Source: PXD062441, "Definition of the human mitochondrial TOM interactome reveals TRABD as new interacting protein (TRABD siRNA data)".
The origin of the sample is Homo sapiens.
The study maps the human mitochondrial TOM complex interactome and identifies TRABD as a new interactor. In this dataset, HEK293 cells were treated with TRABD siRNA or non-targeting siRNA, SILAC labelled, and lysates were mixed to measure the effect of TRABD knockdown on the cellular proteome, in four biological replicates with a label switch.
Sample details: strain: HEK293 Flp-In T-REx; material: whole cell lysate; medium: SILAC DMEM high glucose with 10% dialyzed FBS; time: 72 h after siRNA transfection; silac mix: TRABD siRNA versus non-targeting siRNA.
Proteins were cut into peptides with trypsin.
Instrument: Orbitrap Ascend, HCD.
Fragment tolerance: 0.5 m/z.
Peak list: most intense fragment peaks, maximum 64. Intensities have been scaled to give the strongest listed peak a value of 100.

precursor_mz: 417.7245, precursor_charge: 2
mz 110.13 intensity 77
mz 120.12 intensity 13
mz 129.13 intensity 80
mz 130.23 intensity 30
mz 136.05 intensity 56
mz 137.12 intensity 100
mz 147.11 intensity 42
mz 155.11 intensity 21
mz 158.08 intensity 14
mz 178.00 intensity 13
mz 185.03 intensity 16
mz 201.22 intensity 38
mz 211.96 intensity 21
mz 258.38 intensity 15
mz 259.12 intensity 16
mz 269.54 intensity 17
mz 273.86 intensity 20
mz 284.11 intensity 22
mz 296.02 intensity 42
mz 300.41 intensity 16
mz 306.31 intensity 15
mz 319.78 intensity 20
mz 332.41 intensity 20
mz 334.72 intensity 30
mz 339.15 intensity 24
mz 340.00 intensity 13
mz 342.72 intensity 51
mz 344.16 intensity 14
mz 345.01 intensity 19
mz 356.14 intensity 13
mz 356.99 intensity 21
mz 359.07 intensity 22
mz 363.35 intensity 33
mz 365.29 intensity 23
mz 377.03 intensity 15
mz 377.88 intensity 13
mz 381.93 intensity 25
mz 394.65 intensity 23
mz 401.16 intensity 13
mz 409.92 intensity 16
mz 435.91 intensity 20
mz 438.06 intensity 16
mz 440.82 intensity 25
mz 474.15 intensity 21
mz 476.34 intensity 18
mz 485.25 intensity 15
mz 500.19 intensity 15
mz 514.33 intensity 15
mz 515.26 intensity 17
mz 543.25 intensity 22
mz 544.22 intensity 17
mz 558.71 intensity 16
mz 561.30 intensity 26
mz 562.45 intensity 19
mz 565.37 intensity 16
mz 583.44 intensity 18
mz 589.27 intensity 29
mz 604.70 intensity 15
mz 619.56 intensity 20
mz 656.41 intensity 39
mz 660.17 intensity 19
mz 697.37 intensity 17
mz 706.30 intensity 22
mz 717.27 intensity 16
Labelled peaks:
155.11 y1
211.96 y2
359.07 y3
474.15 y4
561.30 y5
697.37 y6
476.34 b4
137.12 y1-H2O
344.16 b3-NH3
120.12 imm. F
ID: HK(+8.01)SDFGK(+8.01)
Confidence: secure
Molecular formula: C24[13C]12H55N7[15N]4O11 | Mass error: -2.6 ppm | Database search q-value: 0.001 | Protein match: Calreticulin (CALR, P27797) | Protein's organism: Homo sapiens | Measured neutral mass: 833.434 Da